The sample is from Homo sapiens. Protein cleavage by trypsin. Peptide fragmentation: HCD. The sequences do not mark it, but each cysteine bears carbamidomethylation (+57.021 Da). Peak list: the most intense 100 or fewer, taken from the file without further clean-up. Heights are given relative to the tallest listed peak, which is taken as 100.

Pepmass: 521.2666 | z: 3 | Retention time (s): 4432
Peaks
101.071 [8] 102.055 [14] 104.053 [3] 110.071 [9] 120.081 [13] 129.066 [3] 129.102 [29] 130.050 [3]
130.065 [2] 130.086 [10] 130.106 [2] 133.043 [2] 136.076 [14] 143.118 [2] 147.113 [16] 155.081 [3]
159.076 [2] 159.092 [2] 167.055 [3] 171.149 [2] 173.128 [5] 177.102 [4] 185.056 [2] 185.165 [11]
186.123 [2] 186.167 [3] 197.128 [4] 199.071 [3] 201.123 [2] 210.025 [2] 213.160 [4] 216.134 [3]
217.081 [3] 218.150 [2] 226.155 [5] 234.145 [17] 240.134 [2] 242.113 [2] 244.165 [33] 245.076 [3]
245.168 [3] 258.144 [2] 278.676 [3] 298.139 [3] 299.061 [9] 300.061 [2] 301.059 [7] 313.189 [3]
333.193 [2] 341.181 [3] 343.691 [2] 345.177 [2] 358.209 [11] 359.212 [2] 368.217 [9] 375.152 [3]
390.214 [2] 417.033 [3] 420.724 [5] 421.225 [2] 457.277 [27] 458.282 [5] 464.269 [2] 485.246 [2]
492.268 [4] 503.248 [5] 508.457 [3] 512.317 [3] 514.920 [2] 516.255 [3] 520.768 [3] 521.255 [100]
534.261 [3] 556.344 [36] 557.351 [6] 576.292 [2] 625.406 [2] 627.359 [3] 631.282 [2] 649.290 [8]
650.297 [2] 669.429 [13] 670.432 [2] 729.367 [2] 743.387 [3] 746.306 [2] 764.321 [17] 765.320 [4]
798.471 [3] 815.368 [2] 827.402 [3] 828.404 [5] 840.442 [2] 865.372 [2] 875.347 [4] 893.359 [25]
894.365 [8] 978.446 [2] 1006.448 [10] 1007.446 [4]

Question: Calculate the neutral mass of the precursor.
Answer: Applying (m/z − 1.00728) × 3 yields 1560.778 Da.

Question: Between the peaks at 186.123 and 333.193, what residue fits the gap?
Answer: Between the peaks lies a gap of 147.070, matching phenylalanine (F), for which the residue mass is 147.068.

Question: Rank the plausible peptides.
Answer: KGFGGSDDELVVNPK, probability 99%

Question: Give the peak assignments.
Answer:
imm(E)	102.06
imm(F)	120.08
y1-H2O	129.10
y1-NH3	130.09
y1	147.11
internal LV-CO	185.17
b2	186.12
internal LV-CO+i	186.17
internal LV	213.16
internal DE-CO	217.08
y2-H2O	226.16
y2	244.17
internal DE	245.08
y2+i	245.17
y5²⁺	278.68
internal VVN	313.19
b3	333.19
y3-NH3	341.18
y3	358.21
y3+i	359.21
b4	390.21
y4	457.28
y4+i	458.28
b6-H2O	516.26
b6	534.26
y5	556.34
y5+i	557.35
b7-H2O	631.28
b7	649.29
b7+i	650.30
y6	669.43
y6+i	670.43
b8-H2O	746.31
b8	764.32
b8+i	765.32
y7	798.47
a9	865.37
b9-H2O	875.35
b9	893.36
b9+i	894.37
a10	978.45
b10	1006.45
b10+i	1007.45

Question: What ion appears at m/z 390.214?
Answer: The ion b4 accounts for m/z 390.214: the first 4 residues (KGFG), charge 1+.

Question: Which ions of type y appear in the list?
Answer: y1, y2, y3, y4, y5, y6 and y7.

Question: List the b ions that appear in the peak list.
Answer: b2, b3, b4, b6, b7, b8, b9 and b10.

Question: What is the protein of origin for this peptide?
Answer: GATOR1 complex protein DEPDC5 (DEPDC5, O75140), residues 14 to 28.